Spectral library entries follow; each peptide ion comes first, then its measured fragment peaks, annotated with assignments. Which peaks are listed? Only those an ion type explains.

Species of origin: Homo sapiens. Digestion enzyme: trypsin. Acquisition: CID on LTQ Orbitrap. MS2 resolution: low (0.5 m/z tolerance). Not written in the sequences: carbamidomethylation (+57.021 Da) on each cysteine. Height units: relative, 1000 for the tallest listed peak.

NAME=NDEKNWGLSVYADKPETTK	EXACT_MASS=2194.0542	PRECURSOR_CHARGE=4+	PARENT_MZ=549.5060
# Ion m/z|RelativeIntensity|ion
445.55|149|y8++ or y12-H2O+++
526.90|90|y9++
575.50|104|y5+
576.47|218|y10++
601.16|40|b5+
613.40|144|y16+++
620.09|1000|y11++
650.22|245|b17+++ or y17-H2O+++
656.26|585|y17+++
676.67|329|y12++
694.69|375|y18+++
705.08|410|y13++
Confidence: 0.99

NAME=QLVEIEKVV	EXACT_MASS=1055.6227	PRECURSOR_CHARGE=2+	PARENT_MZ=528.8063
# Ion m/z|RelativeIntensity|ion
217.24|158|y2+
224.30|152|b2-H2O+
242.30|296|b2+
345.42|255|y3+
408.51|172|y7++
452.39|1000|b4-H2O+
453.38|261|b4-H2O+ isotope
470.30|896|b4+
474.41|383|y4+
587.47|351|y5+
694.48|311|b6-H2O+
712.56|189|b6+
716.52|423|y6+
815.58|698|y7+
822.60|531|b7-H2O+
823.62|275|b7-H2O+ isotope
840.61|320|b7+
922.61|506|b8-NH3+
939.72|223|b8+
Confidence: 0.99

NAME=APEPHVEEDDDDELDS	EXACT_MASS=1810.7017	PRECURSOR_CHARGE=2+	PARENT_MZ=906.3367
# Ion m/z|RelativeIntensity|ion
532.35|43|b5+
560.38|85|b10++ or y5-H2O+
603.47|67|a6+
631.27|222|b6+
675.38|330|b12++
709.49|64|y12++
739.90|801|b13++
760.42|106|b7+
796.46|440|b14++
853.92|1000|b15++
1004.59|181|b9+
1101.61|58|b10-H2O+
1119.52|181|b10+
1181.44|55|y10+
1234.50|337|b11+
1349.57|226|b12+
1460.69|76|b13-H2O+
1478.57|366|b13+
1514.61|101|y13+
1591.79|128|b14+
Confidence: 0.99